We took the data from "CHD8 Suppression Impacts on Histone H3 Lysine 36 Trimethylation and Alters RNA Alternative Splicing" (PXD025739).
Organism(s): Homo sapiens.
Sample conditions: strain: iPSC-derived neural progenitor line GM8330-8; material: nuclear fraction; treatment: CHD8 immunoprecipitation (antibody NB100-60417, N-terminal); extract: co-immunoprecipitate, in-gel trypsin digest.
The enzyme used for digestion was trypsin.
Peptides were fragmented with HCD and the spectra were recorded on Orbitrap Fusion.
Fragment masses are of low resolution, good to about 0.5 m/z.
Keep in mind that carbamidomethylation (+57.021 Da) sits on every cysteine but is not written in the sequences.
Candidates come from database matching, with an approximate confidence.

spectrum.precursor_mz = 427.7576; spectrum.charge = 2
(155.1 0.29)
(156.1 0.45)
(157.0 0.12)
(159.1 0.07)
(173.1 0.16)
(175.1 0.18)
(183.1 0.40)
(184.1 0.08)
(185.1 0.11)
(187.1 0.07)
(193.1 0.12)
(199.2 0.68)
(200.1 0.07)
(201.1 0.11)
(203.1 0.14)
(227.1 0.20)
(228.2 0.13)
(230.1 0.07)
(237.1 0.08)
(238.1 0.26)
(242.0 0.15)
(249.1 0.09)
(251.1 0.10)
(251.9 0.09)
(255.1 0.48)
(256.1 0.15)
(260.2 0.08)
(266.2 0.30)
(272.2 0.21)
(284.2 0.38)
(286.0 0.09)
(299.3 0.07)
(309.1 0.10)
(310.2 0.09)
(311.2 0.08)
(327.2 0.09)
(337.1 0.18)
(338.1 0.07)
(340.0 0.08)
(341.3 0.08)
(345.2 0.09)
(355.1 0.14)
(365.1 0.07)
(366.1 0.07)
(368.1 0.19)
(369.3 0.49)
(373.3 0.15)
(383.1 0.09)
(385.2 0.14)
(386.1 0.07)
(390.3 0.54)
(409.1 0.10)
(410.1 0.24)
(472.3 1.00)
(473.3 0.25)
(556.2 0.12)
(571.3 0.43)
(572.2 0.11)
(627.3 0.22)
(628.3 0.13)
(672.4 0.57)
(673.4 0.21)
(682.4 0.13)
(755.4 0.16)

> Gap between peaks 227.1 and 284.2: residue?
A residue mass of 57.0, that of glycine (G), matches the observed gap of 57.1.

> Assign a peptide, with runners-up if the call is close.
#1 LIGTPTPR	fairly high, 95%

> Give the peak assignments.
y1 (175.1) | y2 (272.2) | y3 (373.3) | y5 (571.3) | y6 (628.3) | b2 (227.1) | b3 (284.2) | b4 (385.2) | y2-17 (255.1) | b3-18 (266.2) | a2 (199.2) | y5 iso1 (572.2)

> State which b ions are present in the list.
b2, b3 and b4.